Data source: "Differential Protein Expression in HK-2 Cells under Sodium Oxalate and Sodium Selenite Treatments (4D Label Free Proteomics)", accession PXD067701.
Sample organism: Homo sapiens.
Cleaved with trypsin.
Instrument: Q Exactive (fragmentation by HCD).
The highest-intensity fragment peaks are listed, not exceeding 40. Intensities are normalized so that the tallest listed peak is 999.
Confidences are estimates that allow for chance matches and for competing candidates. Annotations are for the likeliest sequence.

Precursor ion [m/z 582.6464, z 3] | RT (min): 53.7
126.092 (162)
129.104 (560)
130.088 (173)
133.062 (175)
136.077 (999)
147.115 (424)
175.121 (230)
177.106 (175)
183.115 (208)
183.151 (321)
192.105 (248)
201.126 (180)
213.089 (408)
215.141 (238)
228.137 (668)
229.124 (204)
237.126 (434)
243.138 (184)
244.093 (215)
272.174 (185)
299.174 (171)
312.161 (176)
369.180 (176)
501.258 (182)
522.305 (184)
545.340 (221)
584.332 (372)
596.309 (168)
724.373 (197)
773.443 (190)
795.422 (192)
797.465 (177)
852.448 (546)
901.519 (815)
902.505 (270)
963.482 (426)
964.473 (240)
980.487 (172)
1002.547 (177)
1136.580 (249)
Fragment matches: y(1) +K (147.12) | y(6) (795.42) | y(7) +G (852.45) | y(8) +Q (980.49) | y(10) +GV (1136.58) | y(13)++ +PDV (724.37) | b(2) +IN (228.14) | b(3) +A (299.17) | y(1)-H2O (129.10) | y(1)-NH3 (130.09) | y(8)-NH3 (963.48) | int PDVG (369.18) | int PDVGVQ (596.31)
Leading candidate: INAPDVGVQGPDWHLK (prob. 90%)
Calculated mass: 1744.8897 Da | Bonds covered: 7 of 15 | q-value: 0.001 | Observed mass: 1744.917 Da | Termini: one end was not made by the enzyme | Order not fixed by the main ion series: I1-N2, P4-V6, G7-V8, P11-L15